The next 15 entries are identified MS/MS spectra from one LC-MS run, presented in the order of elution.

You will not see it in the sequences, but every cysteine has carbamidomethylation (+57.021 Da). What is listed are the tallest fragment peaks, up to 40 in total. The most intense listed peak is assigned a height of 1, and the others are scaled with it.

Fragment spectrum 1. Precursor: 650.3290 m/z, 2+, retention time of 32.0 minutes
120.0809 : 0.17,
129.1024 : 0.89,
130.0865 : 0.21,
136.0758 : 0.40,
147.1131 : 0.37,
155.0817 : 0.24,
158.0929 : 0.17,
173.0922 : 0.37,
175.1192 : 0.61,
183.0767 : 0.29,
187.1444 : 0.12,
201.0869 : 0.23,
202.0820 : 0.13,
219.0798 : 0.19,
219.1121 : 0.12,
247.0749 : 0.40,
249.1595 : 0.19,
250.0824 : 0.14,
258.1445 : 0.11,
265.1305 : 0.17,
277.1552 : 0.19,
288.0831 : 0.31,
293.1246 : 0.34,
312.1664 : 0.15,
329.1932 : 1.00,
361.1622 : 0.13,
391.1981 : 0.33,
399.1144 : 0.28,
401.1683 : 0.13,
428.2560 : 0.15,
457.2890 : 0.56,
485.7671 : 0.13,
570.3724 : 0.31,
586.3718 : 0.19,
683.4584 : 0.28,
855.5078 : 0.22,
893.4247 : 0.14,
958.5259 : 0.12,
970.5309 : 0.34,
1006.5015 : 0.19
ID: EAEDGDLIKPGR
Est. probability: 0.99
Molecular formula: C54H90N16O21; Mass error: -2.5 ppm; Organism: Treponema denticola
Fragment ions: y3 (329.1932); y1 (175.1192); y4 (457.2890); a2 (173.0922); y9 (970.5309); y5 (570.3724); int DGD (288.0831); b2-H2O (183.0767); y6 (683.4584); int PG (155.0817); b2 (201.0869); y8 (855.5078); y1-NH3 (158.0929); y8^2 (428.2560); y3-NH3 (312.1664); int DGDL (401.1683); y9^2 (485.7671)

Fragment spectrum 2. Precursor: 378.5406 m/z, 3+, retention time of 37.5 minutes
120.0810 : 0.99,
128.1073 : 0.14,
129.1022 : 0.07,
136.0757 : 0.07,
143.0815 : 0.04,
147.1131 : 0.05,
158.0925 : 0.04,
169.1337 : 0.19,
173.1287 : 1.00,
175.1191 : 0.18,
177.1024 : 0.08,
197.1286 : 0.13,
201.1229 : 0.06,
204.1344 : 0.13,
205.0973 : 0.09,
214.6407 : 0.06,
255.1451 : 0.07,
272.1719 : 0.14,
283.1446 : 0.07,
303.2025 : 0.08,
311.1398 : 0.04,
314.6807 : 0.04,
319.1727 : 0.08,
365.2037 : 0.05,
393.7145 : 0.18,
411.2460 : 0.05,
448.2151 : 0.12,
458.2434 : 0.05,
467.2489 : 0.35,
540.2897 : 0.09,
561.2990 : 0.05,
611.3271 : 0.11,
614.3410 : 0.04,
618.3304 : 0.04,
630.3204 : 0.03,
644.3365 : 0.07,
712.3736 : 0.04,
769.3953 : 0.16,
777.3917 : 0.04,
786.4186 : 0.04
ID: SIFGTAERPR
Est. probability: 0.99
Molecular formula: C49H80N16O15; Mass error: +0.9 ppm; Organism: Treponema denticola
Fragment ions: a2 (173.1287); immonium F (120.0810); y8^2 (467.2489); y1 (175.1191); y7^2 (393.7145); y7-NH3 (769.3953); y2 (272.1719); y5-NH3 (611.3271); y4-NH3 (540.2897); int FG (205.0973); int FG-CO (177.1024); y2-NH3 (255.1451); b2 (201.1229); y3^2 (214.6407); y6^2 (365.2037); y3-NH3 (411.2460); y8-H2O^2 (458.2434); y7 (786.4186); y6-NH3 (712.3736); y5^2 (314.6807); y1-NH3 (158.0925)

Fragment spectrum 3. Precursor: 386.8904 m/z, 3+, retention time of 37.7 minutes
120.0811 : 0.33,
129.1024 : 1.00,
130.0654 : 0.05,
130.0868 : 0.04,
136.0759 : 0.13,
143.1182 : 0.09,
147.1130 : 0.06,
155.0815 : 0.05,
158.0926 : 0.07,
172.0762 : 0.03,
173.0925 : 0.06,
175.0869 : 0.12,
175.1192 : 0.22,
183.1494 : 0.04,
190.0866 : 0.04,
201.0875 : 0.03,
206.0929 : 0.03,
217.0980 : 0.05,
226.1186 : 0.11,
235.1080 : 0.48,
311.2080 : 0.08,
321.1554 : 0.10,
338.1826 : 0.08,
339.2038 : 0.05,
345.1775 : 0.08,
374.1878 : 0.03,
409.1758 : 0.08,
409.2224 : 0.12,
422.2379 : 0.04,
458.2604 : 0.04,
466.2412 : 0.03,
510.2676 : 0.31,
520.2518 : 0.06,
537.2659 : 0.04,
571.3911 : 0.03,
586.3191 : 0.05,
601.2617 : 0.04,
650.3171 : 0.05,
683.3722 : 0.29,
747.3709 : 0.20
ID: IGLKPGAIM(+15.99)DK
Est. probability: 0.90
Molecular formula: C51H91N13O15S; Mass error: +1.3 ppm; Organism: Treponema denticola
Fragment ions: y1-H2O (129.1024); y7-CH4SO (683.3722); y7 (747.3709); a2 (143.1182); y3-CH4SO (345.1775); y3 (409.1758); y1 (147.1130); y6 (650.3171); y6-CH4SO (586.3191); y4-CH4SO (458.2604); y1-NH3 (130.0868); y7^2 (374.1878)

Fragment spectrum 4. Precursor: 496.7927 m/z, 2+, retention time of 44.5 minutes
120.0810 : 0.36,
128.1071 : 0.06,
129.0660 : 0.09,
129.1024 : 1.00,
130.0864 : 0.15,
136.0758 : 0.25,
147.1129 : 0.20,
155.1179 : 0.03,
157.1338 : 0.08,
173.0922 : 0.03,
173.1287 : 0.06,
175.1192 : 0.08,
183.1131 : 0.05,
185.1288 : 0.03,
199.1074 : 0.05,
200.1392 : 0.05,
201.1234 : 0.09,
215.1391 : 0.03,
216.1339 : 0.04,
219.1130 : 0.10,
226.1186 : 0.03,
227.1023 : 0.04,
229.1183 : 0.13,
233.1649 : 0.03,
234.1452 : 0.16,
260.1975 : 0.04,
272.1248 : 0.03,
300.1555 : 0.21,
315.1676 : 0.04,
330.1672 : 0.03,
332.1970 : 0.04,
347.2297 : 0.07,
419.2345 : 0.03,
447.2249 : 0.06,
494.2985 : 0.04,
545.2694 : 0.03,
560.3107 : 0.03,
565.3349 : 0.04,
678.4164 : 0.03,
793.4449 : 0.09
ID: AKDLAFLSK
Est. probability: 0.99
Molecular formula: C46H77N11O13; Mass error: +0.6 ppm; Organism: Treponema denticola
Fragment ions: y1-H2O (129.1024); immonium F (120.0810); int DLA (300.1555); y1 (147.1129); y2 (234.1452); y1-NH3 (130.0864); y7 (793.4449); y3 (347.2297); int DLAF (447.2249); b2-NH3 (183.1131); b2 (200.1392); y2-H2O (216.1339); y4 (494.2985); b3 (315.1676); int LAF (332.1970); y5 (565.3349); y6 (678.4164)

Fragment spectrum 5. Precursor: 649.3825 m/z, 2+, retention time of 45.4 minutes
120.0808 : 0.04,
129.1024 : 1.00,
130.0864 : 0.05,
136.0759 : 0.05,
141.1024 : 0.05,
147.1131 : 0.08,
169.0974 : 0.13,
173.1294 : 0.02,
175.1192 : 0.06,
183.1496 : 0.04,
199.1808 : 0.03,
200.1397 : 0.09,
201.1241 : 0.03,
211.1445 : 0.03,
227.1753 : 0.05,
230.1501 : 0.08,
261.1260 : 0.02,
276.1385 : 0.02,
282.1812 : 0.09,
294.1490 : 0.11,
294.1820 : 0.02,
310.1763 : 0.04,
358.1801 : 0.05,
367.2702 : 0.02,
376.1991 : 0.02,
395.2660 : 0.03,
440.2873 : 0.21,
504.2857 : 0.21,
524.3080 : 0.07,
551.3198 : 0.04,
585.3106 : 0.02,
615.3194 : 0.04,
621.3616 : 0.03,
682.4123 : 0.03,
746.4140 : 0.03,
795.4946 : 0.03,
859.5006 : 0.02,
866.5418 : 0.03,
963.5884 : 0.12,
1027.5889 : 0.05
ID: AAKPAILEPIM(+15.99)K
Est. probability: 0.99
Molecular formula: C59H104N14O16S; Mass error: +2.2 ppm; Organism: Treponema denticola
Fragment ions: y1-H2O (129.1024); y4-CH4SO (440.2873); y4 (504.2857); y9-CH4SO (963.5884); y2 (294.1490); y2-CH4SO (230.1501); y1 (147.1131); y1-NH3 (130.0864); y9 (1027.5889); y5-H2O (615.3194); y6-CH4SO (682.4123); y7-CH4SO (795.4946); y6 (746.4140); y8-CH4SO (866.5418); y2-H2O (276.1385); y7 (859.5006)

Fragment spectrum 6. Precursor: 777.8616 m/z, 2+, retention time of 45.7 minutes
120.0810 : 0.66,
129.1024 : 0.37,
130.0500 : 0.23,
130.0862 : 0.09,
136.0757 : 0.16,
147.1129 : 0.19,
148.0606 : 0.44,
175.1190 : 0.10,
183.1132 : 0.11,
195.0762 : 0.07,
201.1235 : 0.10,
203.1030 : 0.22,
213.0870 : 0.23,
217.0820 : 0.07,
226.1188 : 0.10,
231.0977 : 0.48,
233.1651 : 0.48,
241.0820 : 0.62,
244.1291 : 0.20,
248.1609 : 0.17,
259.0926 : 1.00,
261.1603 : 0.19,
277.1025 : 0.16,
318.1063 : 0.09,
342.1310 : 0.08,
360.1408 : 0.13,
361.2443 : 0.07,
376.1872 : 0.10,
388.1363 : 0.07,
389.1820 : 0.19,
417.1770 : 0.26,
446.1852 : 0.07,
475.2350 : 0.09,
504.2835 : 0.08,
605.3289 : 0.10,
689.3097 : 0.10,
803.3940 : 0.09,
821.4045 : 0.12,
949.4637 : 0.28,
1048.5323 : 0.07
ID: FLDKTSEQVTEEE
Est. probability: 0.99
Molecular formula: C66H103N15O28; Mass error: -0.7 ppm; Organism: Treponema denticola
Fragment ions: y2-H2O (259.0926); immonium F (120.0810); int TE (231.0977); a2 (233.1651); y1 (148.0606); b8 (949.4637); int TE-H2O (213.0870); y1-H2O (130.0500); int TE-CO (203.1030); int DK (244.1291); b2 (261.1603); y2 (277.1025); int TEE (360.1408); b7 (821.4045); int VT-H2O (183.1132); b5 (605.3289); int VT (201.1235); b3 (376.1872); b7-H2O (803.3940); b8^2 (475.2350); b4 (504.2835); int TEE-H2O (342.1310); int TSEQ (446.1852); y3-H2O (388.1363); b9 (1048.5323); int SE (217.0820)

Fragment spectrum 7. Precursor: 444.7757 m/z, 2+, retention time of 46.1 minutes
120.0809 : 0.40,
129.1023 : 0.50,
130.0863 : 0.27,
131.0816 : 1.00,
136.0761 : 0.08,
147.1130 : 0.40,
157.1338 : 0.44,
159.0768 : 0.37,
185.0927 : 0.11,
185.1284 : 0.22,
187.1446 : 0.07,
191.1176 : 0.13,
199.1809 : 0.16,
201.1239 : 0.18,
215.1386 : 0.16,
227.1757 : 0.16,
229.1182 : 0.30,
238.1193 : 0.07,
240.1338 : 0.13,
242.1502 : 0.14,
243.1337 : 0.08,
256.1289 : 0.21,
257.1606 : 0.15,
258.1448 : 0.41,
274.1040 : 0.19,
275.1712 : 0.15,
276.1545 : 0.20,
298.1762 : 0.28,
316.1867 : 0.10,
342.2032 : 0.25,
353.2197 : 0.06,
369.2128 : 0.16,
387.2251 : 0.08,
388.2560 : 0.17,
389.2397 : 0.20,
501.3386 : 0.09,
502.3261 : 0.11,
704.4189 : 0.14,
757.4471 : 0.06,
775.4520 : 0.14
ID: IATTLLEK
Est. probability: 0.99
Molecular formula: C40H73N9O13; Mass error: +4.6 ppm; Organism: Treponema denticola
Fragment ions: y1-H2O (129.1023); a2 (157.1338); y2-H2O (258.1448); y1 (147.1130); int TTL-H2O (298.1762); y1-NH3 (130.0863); b2 (185.1284); y2 (276.1545); y3 (389.2397); b4-H2O (369.2128); y6 (704.4189); y7 (775.4520); y4 (502.3261); int TTL (316.1867); b4 (387.2251); y7-H2O (757.4471)

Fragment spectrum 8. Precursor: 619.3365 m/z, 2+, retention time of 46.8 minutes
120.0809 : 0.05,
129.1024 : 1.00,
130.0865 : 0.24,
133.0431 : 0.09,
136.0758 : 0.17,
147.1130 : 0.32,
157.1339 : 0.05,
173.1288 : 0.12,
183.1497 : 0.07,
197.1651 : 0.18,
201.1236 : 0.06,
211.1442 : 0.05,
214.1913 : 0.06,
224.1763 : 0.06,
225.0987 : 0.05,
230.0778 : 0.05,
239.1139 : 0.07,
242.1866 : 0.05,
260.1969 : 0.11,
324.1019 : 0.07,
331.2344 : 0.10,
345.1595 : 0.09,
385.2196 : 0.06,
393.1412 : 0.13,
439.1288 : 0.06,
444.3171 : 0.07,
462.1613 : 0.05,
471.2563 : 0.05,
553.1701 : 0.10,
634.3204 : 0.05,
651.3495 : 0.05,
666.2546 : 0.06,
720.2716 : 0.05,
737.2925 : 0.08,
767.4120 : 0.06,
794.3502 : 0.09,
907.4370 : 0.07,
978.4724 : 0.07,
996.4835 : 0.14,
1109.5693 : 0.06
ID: KINDYCLAIK
Est. probability: 0.99
Molecular formula: C55H92N14O16S; Mass error: +3.9 ppm; Organism: Treponema denticola
Fragment ions: y1-H2O (129.1024); y1 (147.1130); y1-NH3 (130.0865); immonium Y (136.0758); y8 (996.4835); int NDY (393.1412); y2 (260.1969); int NDYC (553.1701); y3 (331.2344); int CLA (345.1595); b6 (794.3502); immonium C(cam) (133.0431); b7 (907.4370); b8 (978.4724); int YC (324.1019); y4 (444.3171); int DYC (439.1288); a2 (214.1913); y6 (767.4120); b2-H2O (224.1763); y9 (1109.5693); b2 (242.1866); int ND (230.0778); b5 (634.3204); b4 (471.2563)

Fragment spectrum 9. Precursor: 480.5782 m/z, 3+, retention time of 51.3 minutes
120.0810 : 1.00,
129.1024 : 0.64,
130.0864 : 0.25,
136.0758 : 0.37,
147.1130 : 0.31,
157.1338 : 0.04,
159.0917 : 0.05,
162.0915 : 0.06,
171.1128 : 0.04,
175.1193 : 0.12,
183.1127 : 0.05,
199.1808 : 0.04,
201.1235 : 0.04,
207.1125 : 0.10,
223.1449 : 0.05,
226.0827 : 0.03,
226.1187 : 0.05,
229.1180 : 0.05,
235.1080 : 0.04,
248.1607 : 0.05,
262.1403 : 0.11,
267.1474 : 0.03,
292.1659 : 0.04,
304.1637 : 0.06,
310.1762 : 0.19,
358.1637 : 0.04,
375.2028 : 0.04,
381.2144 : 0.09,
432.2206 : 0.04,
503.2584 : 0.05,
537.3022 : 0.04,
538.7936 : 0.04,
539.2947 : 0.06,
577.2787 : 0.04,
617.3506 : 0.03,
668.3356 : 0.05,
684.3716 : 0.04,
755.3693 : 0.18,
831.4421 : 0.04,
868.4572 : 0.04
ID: FSEGRPLDLYDK
Est. probability: 0.90
Molecular formula: C65H98N16O21; Mass error: +2.4 ppm; Organism: Treponema denticola
Fragment ions: immonium F (120.0810); y1-H2O (129.1024); immonium Y (136.0758); y1 (147.1130); y1-NH3 (130.0864); y2 (262.1403); a2 (207.1125); int LD (229.1180); int LD-CO (201.1235); b2 (235.1080); y9^2 (538.7936); b5 (577.2787)

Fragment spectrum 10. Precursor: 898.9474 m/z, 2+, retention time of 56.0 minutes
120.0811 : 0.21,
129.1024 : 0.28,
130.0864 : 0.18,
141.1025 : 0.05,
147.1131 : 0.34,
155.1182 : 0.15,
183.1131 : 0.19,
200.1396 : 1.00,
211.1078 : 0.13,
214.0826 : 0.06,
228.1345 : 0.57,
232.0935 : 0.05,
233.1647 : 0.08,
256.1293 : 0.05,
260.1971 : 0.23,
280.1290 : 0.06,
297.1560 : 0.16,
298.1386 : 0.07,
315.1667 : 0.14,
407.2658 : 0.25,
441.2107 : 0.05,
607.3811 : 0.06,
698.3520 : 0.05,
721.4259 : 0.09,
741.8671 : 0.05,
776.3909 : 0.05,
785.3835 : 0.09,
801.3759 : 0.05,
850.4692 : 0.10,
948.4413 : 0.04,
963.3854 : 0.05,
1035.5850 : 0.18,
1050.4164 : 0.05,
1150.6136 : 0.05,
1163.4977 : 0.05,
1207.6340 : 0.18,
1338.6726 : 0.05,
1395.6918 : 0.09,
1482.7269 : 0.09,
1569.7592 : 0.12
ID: NLSSGMGDGKENSIFLK
Est. probability: 0.99
Molecular formula: C76H125N21O27S; Mass error: +1.6 ppm; Organism: Treponema denticola
Fragment ions: a2 (200.1396); b2 (228.1345); y1 (147.1131); y1-H2O (129.1024); y3 (407.2658); y2 (260.1971); immonium F (120.0811); y9 (1035.5850); y1-NH3 (130.0864); y11 (1207.6340); b3-H2O (297.1560); b3 (315.1667); b2-NH3 (211.1078); y15 (1569.7592); y7 (850.4692); y6 (721.4259); y15^2 (785.3835); y14 (1482.7269); y13 (1395.6918); b3-NH3 (298.1386); int SSG-H2O (214.0826); y5 (607.3811); y13^2 (698.3520); int SSG (232.0935); y10 (1150.6136); b5-H2O (441.2107); y14^2 (741.8671); y12 (1338.6726)

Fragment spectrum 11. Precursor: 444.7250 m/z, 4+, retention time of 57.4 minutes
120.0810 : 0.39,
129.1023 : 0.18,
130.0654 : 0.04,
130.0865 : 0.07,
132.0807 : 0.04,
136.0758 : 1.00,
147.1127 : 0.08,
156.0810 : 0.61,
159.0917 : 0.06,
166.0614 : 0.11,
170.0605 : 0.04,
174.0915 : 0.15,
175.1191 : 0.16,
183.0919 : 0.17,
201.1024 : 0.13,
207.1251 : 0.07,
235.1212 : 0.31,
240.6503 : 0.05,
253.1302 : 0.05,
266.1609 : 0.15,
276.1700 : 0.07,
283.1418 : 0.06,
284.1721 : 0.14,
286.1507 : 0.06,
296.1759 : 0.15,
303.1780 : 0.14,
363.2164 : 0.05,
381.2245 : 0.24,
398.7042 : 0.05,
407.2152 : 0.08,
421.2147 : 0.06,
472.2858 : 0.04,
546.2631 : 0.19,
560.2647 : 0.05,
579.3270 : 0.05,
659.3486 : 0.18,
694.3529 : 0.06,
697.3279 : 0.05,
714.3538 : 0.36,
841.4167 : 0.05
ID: HKELADFYDLYPHK
Est. probability: 0.99
Molecular formula: C84H118N20O23; Mass error: +1.7 ppm; Organism: Treponema denticola
Fragment ions: immonium Y (136.0758); immonium F (120.0810); y3 (381.2245); y1-H2O (129.1023); b2 (266.1609); y2 (284.1721); y1 (147.1127); y1-NH3 (130.0865); b7^2 (421.2147); b6 (694.3529); b7 (841.4167); b9^2 (560.2647); y3-H2O (363.2164); b5 (579.3270)

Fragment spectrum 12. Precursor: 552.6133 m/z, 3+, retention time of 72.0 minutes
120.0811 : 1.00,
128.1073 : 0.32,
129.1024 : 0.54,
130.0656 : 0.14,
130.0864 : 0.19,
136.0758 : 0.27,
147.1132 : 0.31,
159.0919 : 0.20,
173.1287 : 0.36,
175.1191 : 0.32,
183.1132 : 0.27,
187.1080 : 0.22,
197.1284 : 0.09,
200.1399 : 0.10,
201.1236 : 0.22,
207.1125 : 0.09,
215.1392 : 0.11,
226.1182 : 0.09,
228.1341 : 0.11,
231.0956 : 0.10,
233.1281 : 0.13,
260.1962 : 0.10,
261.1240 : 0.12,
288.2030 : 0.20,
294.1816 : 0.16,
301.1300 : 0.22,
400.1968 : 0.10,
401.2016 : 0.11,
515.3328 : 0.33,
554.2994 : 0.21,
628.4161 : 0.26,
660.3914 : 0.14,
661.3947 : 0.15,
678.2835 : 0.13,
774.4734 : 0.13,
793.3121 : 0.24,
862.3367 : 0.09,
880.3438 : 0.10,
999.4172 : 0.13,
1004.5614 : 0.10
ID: NREYDDSFINILR picked at isotope +1
Est. probability: 0.90
Molecular formula: C72H111N21O24
Fragment ions: immonium F (120.0811); y4 (515.3328); y1 (175.1191); immonium Y (136.0758); y5 (628.4161); b6 (793.3121); y2 (288.2030); b5 (678.2835); b7 (880.3438); b3 (400.1968); b7-H2O (862.3367)

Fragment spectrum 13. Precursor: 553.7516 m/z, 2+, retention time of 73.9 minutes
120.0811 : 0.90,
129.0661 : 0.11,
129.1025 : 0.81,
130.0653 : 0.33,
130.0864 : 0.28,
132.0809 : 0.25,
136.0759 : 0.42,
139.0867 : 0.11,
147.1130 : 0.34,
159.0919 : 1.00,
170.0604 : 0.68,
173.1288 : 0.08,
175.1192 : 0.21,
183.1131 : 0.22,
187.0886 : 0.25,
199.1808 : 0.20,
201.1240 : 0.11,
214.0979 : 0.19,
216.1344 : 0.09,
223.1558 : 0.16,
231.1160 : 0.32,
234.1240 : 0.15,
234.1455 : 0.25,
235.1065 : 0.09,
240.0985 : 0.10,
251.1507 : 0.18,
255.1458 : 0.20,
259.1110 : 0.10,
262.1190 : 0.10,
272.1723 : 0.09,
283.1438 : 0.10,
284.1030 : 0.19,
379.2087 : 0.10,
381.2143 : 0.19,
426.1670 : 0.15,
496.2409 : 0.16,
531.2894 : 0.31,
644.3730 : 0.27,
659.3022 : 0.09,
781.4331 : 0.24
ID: WNFYDFSK
Est. probability: 0.99
Molecular formula: C55H67N11O14; Mass error: +1.6 ppm
Fragment ions: immonium W (159.0919); immonium F (120.0811); y1-H2O (129.1025); immonium Y (136.0759); y1 (147.1130); y1-NH3 (130.0864); y2 (234.1455); b2-NH3 (284.1030); y3 (381.2143); y4 (496.2409); int FYD (426.1670); y2-H2O (216.1344); y5 (659.3022)

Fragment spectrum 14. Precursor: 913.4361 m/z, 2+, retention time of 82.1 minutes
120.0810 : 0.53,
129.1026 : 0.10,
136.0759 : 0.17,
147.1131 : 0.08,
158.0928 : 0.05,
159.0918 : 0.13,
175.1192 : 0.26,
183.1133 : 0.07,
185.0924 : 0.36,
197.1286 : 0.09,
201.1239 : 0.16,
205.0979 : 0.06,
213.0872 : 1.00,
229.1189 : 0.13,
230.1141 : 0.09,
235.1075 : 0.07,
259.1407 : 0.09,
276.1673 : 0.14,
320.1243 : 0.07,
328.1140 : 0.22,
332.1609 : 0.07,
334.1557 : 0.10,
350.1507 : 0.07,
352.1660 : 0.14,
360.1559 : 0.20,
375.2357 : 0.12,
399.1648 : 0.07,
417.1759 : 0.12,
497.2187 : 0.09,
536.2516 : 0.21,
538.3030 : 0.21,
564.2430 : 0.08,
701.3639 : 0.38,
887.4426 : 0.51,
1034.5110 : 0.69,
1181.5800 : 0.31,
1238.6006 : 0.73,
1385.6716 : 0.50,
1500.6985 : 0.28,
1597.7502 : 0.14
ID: IDPDFGFFWYYVTR
Est. probability: 0.99
Molecular formula: C92H116N18O22; Mass error: +3.6 ppm; Organism: Treponema denticola
Fragment ions: int DP (213.0872); y9 (1238.6006); y7 (1034.5110); immonium F (120.0810); y6 (887.4426); y10 (1385.6716); y5 (701.3639); int DP-CO (185.0924); y8 (1181.5800); y11 (1500.6985); y1 (175.1192); int DPD (328.1140); y4 (538.3030); int PDF (360.1559); immonium Y (136.0759); a2 (201.1239); y2 (276.1673); int FGF (352.1660); y12 (1597.7502); immonium W (159.0918); b2 (229.1189); y3 (375.2357); int PDFG (417.1759); int FW (334.1557); y2-NH3 (259.1407); int FWY (497.2187); int PDFGF (564.2430); int WY (350.1507); int DFG (320.1243); int FG (205.0979); y1-NH3 (158.0928)

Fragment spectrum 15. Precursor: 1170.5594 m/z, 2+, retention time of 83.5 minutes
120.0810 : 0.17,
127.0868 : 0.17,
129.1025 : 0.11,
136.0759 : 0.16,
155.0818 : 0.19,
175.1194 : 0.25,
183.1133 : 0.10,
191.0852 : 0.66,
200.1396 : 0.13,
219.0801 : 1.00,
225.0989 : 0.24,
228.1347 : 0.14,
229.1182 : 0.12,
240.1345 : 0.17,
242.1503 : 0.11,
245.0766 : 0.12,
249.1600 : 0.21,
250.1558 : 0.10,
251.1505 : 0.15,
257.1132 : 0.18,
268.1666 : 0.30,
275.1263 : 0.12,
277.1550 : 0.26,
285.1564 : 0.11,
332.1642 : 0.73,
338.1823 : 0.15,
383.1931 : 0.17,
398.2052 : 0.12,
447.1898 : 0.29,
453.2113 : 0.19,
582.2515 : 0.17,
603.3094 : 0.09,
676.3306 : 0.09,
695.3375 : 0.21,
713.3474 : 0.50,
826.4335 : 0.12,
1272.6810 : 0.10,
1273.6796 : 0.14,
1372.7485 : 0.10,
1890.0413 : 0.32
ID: M(+15.99)ALDSTGFSDVFNIIHSIDEI
Est. probability: 0.90
Molecular formula: C103H158N24O36S; Mass error: +2.2 ppm; Organism: Treponema denticola
Fragment ions: b2 (219.0801); b3 (332.1642); a2 (191.0852); y6 (713.3474); b3-CH4SO (268.1666); b4 (447.1898); int HS (225.0989); y6-H2O (695.3375); b2-CH4SO (155.0818); int HSID (453.2113); b4-CH4SO (383.1931); immonium F (120.0810); int IH (251.1505); int IHS (338.1823); int NI (228.1347); int NI-CO (200.1396); int LD (229.1182); y7 (826.4335); int DE (245.0766)

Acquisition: Organism(s): Treponema denticola ATCC 35405. Label-free proteomics of Treponema denticola outer membrane vesicles and cellular fractions to localise outer membrane proteins and lipoproteins. Whole cell samples are compared with other fractions across replicates. Sample details: strain: ATCC 35405. Proteolytic enzyme: trypsin. MS instrument: Q Exactive | fragmentation: HCD.